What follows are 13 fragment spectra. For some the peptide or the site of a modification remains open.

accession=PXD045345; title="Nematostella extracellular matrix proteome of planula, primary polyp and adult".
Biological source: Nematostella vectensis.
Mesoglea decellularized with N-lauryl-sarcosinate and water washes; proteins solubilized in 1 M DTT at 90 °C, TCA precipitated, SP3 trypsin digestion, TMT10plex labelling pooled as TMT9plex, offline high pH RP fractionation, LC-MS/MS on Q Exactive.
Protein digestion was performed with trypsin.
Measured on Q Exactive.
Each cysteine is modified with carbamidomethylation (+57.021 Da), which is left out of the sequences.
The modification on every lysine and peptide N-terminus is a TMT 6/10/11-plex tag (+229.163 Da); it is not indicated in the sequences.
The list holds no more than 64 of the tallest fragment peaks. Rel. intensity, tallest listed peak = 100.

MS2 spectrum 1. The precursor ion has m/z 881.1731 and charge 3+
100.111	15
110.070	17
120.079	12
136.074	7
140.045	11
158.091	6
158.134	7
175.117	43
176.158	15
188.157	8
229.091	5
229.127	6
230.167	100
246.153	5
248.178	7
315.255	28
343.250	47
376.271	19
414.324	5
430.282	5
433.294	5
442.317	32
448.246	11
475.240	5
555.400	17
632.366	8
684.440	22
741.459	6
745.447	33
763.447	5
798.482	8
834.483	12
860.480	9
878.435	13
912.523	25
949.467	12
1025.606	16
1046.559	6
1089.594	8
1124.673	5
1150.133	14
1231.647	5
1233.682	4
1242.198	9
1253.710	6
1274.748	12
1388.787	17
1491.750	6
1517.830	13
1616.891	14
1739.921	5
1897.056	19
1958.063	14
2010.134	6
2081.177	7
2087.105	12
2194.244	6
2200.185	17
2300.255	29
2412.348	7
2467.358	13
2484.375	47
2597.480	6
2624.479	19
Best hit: IVLEGGNIVENGKN(deam)IAITTAR - confident
Elemental formula: C110[13C]8H203N29[15N]2O36; Bond coverage: 18 of 20; Residues whose order the peaks leave open: G12-K13
Annotated peaks:
  230.167 cleaved tag
  343.250 b1
  175.117 y1
  745.447 y7
  442.317 b2
  315.255 a1
  912.523 b7
  684.440 b4
  1897.056 b14
  555.400 b3
  1388.787 y11
  2200.185 y19
  1025.606 b8
  1958.063 y17
  1150.133 y20^2+
  1616.891 y13
  1517.830 y12
  1274.748 y10
  2087.105 y18
  448.246 y4
  860.480 y8
  632.366 y6
  798.482 b6
  2081.177 b16
  2194.244 b17
  1253.710 b10
  741.459 b5
  158.091 y1-NH3
  229.127 y2-NH3
  2010.134 b15
  229.091 int. GGN
  246.153 y2
  414.324 a2
  1124.673 b9

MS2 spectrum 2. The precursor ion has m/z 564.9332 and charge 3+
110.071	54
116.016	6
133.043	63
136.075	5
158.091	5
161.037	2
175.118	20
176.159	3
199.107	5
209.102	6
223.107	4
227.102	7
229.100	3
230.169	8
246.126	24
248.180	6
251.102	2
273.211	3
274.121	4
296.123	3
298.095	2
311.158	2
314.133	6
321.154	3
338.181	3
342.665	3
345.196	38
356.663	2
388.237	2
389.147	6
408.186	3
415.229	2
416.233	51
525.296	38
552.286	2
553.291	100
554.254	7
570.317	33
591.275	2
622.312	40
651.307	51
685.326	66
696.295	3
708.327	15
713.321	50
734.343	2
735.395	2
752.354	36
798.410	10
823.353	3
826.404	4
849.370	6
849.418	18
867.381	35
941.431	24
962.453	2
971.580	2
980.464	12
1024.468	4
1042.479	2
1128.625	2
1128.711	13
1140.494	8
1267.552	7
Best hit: N(deam)AHCIDTPESYR - confident
Elemental formula: C68[13C]4H110N19[15N]O25S; Bond coverage: 10 of 11; Residues whose order the peaks leave open: E9-S10
Annotated peaks:
  553.291 b3
  685.326 a4
  133.043 immonium C(cam)
  110.071 immonium H
  651.307 y5
  416.233 b2
  713.321 b4
  345.196 b1
  525.296 a3
  752.354 y6
  867.381 y7
  246.126 int. CI-CO
  941.431 b6
  175.118 y1
  980.464 y8
  798.410 a5
  230.169 cleaved tag
  1140.494 y9
  554.254 y4
  227.102 int. PE
  849.370 y7-H2O
  389.147 int. CID
  209.102 int. AH
  314.133 int. DTP
  199.107 int. TP
  158.091 y1-NH3
  136.075 immonium Y
  274.121 int. CI
  1024.468 b7-H2O
  223.107 int. SY-CO
  826.404 b5
  408.186 y3-NH3
  321.154 y2-NH3
  296.123 int. DTP-H2O
  338.181 y2
  696.295 b4-NH3
  1042.479 b7
  251.102 int. SY
  734.343 y6-H2O
  962.453 y8-H2O
  388.237 a2
  298.095 int. HC

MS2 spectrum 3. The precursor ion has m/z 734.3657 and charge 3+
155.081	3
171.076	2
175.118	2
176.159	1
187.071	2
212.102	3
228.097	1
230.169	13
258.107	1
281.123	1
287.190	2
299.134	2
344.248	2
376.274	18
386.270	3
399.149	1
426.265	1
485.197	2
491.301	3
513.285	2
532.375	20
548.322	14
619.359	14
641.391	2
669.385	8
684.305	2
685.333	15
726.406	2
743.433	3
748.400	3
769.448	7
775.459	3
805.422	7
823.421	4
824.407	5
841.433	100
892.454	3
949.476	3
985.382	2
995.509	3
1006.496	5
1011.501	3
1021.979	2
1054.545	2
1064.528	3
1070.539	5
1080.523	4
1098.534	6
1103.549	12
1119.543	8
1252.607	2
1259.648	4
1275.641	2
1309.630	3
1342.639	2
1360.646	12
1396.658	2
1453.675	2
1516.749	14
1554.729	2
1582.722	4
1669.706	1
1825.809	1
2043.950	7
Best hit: RGPEGDP(ox)GSPGGSGEAGDK - likely
Annotated peaks:
  841.433 b6
  376.274 y1
  548.322 y3
  619.359 y4
  230.169 cleaved tag
  1103.549 y10
  1360.646 y13
  669.385 b4
  805.422 y6
  1098.534 b9
  1070.539 a9
  1006.496 y9
  824.407 b6-NH3
  1582.722 b15
  1080.523 b9-H2O
  823.421 b6-H2O
  491.301 y2
  1011.501 b8
  892.454 y7
  155.081 int. GP
  949.476 y8
  748.400 y5
  1309.630 b12
  212.102 int. PGG
  386.270 b1
  171.076 int. P(ox)G
  1252.607 b11
  187.071 int. EG
  1554.729 a15
  641.391 a4
  1342.639 y13-H2O
  726.406 b5
  485.197 int. PGGSGE
  1396.658 b13
  1453.675 b14
  299.134 int. GSPG
  426.265 b2-NH3
  258.107 int. P(ox)GS
  1825.809 b18
  399.149 int. PEGD

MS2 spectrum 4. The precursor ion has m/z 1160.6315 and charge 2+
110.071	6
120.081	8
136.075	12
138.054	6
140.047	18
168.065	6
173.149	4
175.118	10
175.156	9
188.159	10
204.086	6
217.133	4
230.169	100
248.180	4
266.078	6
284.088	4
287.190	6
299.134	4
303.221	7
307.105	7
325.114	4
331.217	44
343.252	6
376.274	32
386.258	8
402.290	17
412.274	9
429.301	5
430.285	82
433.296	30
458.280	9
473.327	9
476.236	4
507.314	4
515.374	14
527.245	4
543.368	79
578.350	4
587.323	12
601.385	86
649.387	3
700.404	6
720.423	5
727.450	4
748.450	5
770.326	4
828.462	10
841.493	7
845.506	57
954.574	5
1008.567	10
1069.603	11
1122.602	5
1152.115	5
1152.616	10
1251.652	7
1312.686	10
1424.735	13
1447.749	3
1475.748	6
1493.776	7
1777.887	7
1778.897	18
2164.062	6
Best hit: IDEIQPSGNGFNVAAAMK - probable
Elemental formula: C96[13C]8H168N24[15N]2O31S; Bond coverage: 10 of 17; Residues whose order the peaks leave open: P6-V13
Annotated peaks:
  230.169 cleaved tag
  430.285 a2
  376.274 y1
  587.323 b3
  828.462 b5
  458.280 b2
  120.081 immonium F
  1475.748 y13-NH3
  343.252 b1
  700.404 b4
  720.423 y5
  578.350 y3
  507.314 y2
  649.387 y4

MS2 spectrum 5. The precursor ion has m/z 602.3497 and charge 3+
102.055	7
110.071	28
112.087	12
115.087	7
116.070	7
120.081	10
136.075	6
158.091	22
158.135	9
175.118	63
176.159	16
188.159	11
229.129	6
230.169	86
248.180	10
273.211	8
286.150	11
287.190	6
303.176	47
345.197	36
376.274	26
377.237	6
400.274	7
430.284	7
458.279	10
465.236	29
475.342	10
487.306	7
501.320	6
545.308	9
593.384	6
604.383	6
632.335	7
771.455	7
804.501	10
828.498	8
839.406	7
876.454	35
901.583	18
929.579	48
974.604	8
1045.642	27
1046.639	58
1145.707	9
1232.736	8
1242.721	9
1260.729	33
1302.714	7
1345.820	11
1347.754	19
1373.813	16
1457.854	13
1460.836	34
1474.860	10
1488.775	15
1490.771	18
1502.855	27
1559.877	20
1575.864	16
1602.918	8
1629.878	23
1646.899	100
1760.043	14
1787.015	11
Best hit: DLGGKPFSLEGAR - confident
Elemental formula: C75[13C]8H135N19[15N]2O23; Bond coverage: 9 of 12; Residues whose order the peaks leave open: G3-K5, P6-F7
Annotated peaks:
  230.169 cleaved tag
  175.118 y1
  929.579 b5
  303.176 y3
  345.197 b1
  876.454 y8
  1460.836 y12
  1260.729 b8
  1502.855 b10
  158.091 y1-NH3
  1559.877 b11
  1347.754 y11
  901.583 a5
  1373.813 b9
  112.087 immonium R-NH3
  1345.820 a9
  286.150 y3-NH3
  120.081 immonium F
  1474.860 a10
  458.279 b2
  1242.721 b8-H2O
  1232.736 a8
  102.055 immonium E
  632.335 y6
  487.306 a3
  430.284 a2
  229.129 y2-NH3

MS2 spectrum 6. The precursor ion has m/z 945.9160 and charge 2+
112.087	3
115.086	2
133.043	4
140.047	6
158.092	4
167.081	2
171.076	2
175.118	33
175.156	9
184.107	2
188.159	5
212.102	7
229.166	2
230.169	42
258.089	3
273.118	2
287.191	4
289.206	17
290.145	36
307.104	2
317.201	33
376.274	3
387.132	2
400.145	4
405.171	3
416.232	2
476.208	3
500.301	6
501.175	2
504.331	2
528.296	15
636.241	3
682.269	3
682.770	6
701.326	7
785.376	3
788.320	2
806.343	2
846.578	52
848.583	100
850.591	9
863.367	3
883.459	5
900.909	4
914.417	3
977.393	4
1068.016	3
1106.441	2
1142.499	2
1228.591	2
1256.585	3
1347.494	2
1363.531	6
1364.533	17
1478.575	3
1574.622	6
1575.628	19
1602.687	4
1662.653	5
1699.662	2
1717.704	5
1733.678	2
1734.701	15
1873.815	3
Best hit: SPNPCENGGICADDR - confident
Elemental formula: C71[13C]4H120N23[15N]O29S2; Bond coverage: 12 of 14; Residues whose order the peaks leave open: P2-N3, P4-C5
Annotated peaks:
  230.169 cleaved tag
  290.145 y2
  175.118 y1
  317.201 b1
  289.206 a1
  528.296 b3
  500.301 a3
  1574.622 y14
  1363.531 y12
  133.043 immonium C(cam)
  158.092 y1-NH3
  636.241 y5
  112.087 immonium R-NH3
  863.367 y8
  476.208 y4
  405.171 y3
  682.269 y12^2+
  914.417 b6
  785.376 b5
  387.132 int. PCE
  1142.499 b9
  273.118 y2-NH3
  1106.441 y10
  501.175 int. NPCE
  806.343 y7

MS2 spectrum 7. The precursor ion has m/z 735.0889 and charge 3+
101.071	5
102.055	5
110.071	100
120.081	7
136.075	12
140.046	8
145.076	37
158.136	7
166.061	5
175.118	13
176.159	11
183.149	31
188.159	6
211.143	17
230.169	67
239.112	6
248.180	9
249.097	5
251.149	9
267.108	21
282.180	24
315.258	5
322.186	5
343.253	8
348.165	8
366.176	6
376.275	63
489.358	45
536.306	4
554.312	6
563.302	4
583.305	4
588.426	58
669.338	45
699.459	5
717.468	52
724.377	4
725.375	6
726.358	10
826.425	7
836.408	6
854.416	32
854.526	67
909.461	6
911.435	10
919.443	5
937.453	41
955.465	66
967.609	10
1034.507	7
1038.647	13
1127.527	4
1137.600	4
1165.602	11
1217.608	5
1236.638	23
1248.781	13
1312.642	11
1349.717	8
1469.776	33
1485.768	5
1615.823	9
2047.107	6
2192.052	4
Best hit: LN(-nh3)GGDGQTPIAIHEVIK - likely
Annotated peaks:
  110.071 immonium H
  854.526 y5
  230.169 cleaved tag
  955.465 b8
  376.275 y1
  588.426 y3
  717.468 y4
  489.358 y2
  669.338 b5
  937.453 b8-H2O
  854.416 b7
  183.149 int. PI-CO
  282.180 int. PIA
  1236.638 b11
  267.108 int. HE
  211.143 int. PI
  1248.781 y9
  1038.647 y7
  1165.602 b10
  967.609 y6
  726.358 b6
  251.149 int. IH
  1615.823 b14
  343.253 b1
  1349.717 b12
  348.165 int. HEV-H2O
  1034.507 b9-H2O
  826.425 a7
  554.312 b4
  239.112 int. HE-CO
  836.408 b7-H2O
  366.176 int. HEV
  315.258 a1
  699.459 y4-H2O
  101.071 immonium Q
  322.186 int. AIH
  249.097 int. HE-H2O
  102.055 immonium E
  1137.600 a10
  536.306 b4-H2O

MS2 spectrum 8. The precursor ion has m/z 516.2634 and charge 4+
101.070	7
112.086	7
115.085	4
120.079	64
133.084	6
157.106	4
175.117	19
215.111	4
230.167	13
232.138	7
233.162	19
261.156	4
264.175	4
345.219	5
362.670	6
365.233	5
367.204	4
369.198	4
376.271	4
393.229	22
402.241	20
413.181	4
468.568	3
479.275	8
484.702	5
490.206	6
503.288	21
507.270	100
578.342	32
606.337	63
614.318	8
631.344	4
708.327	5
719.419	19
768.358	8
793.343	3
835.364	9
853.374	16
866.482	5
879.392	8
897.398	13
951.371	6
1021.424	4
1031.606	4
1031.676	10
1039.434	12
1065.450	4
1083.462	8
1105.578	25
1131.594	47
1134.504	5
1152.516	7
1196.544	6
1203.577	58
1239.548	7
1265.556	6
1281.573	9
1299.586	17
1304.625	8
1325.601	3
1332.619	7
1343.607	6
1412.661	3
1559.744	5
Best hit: YNVLFIADEVQTGLGR, carrying a calcium ion in place of two protons (+37.947 Da) at an undetermined site - probable
Annotated peaks:
  507.270 b2
  120.079 immonium F
  606.337 b3
  578.342 a3
  393.229 b1
  503.288 y5
  402.241 y4
  175.117 y1
  233.162 int. LF-CO
  719.419 b4
  897.398 y8
  230.167 cleaved tag
  479.275 a2
  614.318 y6-NH3
  1304.625 a9
  879.392 y8-H2O
  1083.462 y10
  1332.619 b9
  232.138 y2
  101.070 immonium Q
  112.086 immonium R-NH3
  1343.607 y12
  1196.544 y11
  866.482 b5
  345.219 y3
  365.233 a1
  1559.744 b11
  215.111 y2-NH3
  261.156 int. LF
  1065.450 y10-H2O
  157.106 y1-H2O
  631.344 y6
  1325.601 y12-H2O

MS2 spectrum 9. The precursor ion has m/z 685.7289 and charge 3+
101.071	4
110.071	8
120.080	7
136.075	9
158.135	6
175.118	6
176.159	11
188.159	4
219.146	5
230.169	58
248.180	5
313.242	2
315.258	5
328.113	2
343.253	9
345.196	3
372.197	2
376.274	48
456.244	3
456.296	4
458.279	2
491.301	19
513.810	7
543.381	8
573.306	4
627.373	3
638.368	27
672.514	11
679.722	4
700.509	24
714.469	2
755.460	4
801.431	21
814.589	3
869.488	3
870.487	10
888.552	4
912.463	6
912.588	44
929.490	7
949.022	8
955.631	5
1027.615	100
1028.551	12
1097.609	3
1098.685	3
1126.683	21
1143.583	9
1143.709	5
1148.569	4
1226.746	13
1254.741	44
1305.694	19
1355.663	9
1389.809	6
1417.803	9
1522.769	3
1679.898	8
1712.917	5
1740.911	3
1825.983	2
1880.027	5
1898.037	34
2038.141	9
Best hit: LKPDDVQYFDK - confident
Elemental formula: C87[13C]12H154N17[15N]3O26; Bond coverage: 9 of 10; Residues whose order the peaks leave open: P3-D4
Annotated peaks:
  1027.615 b5
  230.169 cleaved tag
  376.274 y1
  1254.741 b7
  912.588 b4
  638.368 y3
  700.509 b2
  801.431 y4
  1126.683 b6
  491.301 y2
  1226.746 a7
  1028.551 y6
  672.514 a2
  1143.583 y7
  136.075 immonium Y
  1417.803 b8
  1355.663 y9
  343.253 b1
  1679.898 b10
  120.080 immonium F
  929.490 y5
  912.463 y5-NH3
  1389.809 a8
  315.258 a1
  1712.917 y10
  101.071 immonium Q
  679.722 precursor-H2O^3+
  1098.685 a6
  456.244 y5-H2O^2+
  328.113 int. PDD

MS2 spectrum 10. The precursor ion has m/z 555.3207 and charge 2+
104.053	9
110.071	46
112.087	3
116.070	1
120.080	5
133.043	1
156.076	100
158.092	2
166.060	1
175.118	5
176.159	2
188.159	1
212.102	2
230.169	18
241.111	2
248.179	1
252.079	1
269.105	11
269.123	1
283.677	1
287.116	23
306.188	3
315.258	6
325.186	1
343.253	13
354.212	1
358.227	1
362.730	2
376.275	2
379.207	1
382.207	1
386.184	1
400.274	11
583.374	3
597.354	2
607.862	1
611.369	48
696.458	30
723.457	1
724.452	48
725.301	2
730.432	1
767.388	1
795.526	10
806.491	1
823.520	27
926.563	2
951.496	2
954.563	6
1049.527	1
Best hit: LGPNLVMH - confident
Elemental formula: C47[13C]4H85N12[15N]O12S; Bond coverage: 6 of 7; Residues whose order the peaks leave open: P3-N4
Annotated peaks:
  156.076 y1
  724.452 b5
  611.369 b4
  110.071 immonium H
  696.458 a5
  823.520 b6
  287.116 y2
  230.169 cleaved tag
  343.253 b1
  269.105 y2-H2O
  400.274 b2
  795.526 a6
  104.053 immonium M
  954.563 b7
  315.258 a1
  583.374 a4
  212.102 int. PN
  926.563 a7
  386.184 y3
  767.388 y7
  382.207 int. GPNL
  325.186 int. PNL
  806.491 b6-NH3
  269.123 int. GPN

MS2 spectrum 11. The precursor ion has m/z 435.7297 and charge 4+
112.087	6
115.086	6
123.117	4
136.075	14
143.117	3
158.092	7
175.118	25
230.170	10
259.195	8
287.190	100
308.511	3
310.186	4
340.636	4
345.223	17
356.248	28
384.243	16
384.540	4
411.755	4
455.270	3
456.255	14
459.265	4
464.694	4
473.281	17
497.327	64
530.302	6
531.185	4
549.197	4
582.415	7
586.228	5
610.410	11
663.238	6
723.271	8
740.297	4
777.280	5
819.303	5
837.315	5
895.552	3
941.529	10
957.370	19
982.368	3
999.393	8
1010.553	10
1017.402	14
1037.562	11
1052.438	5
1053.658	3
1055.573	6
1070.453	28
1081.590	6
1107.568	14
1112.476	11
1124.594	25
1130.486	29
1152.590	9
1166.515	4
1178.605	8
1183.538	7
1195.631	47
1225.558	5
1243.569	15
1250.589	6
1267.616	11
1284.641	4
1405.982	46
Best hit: GPLIIYNNDQGLR and a calcium ion in place of two protons (+37.947 Da), position not fixed by the fragments - probable
Annotated peaks:
  287.190 b1
  497.327 b3
  1130.486 y9
  356.248 a2
  175.118 y1
  473.281 y4
  345.223 y3
  384.243 b2
  1243.569 y10
  456.255 y4-NH3
  136.075 immonium Y
  1017.402 y8
  1267.616 b9
  610.410 b4
  1112.476 y9-H2O
  230.170 cleaved tag
  723.271 y6-NH3
  999.393 y8-H2O
  259.195 a1
  158.092 y1-NH3
  582.415 a4
  112.087 immonium R-NH3
  1250.589 b9-NH3
  837.315 y7-NH3
  1225.558 y10-H2O
  740.297 y6
  455.270 y4-H2O

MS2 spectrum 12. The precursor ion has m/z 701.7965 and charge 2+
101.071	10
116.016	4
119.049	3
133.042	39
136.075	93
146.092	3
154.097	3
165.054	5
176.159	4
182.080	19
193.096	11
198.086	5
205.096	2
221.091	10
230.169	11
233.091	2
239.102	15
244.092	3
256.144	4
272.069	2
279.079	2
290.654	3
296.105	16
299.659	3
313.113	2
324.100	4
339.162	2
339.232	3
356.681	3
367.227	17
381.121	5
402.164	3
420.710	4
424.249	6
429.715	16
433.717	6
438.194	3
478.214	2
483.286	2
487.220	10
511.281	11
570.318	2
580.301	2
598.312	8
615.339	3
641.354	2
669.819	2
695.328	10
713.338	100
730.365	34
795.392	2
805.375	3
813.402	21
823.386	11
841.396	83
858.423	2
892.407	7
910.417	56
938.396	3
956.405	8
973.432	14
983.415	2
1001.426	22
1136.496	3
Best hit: HGSSDQCYGY - confident
Elemental formula: C56[13C]4H84N15[15N]O21S; Bond coverage: 9 of 9; Residues whose order the peaks leave open: none
Annotated peaks:
  713.338 b5
  136.075 immonium Y
  841.396 b6
  133.042 immonium C(cam)
  1001.426 b7
  813.402 a6
  182.080 y1
  367.227 b1
  296.105 int. CY-CO
  239.102 y2
  973.432 a7
  823.386 b6-H2O
  230.169 cleaved tag
  511.281 b3
  695.328 b5-H2O
  221.091 y2-H2O
  101.071 immonium Q
  598.312 b4
  424.249 b2
  381.121 int. CYG
  324.100 int. CY
  339.232 a1
  244.092 int. DQ
  402.164 y3
  580.301 b4-H2O
  983.415 b7-H2O
  570.318 a4
  483.286 a3

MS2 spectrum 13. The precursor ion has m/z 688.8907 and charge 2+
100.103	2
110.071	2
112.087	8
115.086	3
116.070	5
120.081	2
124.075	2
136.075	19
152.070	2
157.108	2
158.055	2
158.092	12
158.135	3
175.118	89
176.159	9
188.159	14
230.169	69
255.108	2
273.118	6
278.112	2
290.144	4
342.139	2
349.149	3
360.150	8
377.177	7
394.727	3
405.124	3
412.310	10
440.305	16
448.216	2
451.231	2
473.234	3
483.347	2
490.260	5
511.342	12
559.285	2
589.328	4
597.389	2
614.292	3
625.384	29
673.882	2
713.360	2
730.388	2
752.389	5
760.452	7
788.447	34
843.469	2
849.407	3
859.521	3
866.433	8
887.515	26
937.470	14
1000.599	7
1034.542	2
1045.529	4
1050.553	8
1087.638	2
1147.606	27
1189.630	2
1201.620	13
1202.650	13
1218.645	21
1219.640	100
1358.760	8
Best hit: PLANYVISDR - confident
Elemental formula: C59[13C]4H102N15[15N]O18; Bond coverage: 9 of 9; Residues whose order the peaks leave open: none
Annotated peaks:
  175.118 y1
  230.169 cleaved tag
  788.447 b5
  625.384 b4
  887.515 b6
  136.075 immonium Y
  440.305 b2
  937.470 y8
  1202.650 b9
  158.092 y1-NH3
  511.342 b3
  412.310 a2
  360.150 y3-NH3
  1050.553 y9
  866.433 y7
  112.087 immonium R-NH3
  760.452 a5
  377.177 y3
  1000.599 b7
  273.118 y2-NH3
  490.260 y4
  752.389 y6
  290.144 y2
  589.328 y5
  859.521 a6
  473.234 y4-NH3
  849.407 y7-NH3
  349.149 int. ANY
  483.347 a3
  157.108 y1-H2O
  1087.638 b8
  448.216 int. ANYV
  278.112 int. NY
  597.389 a4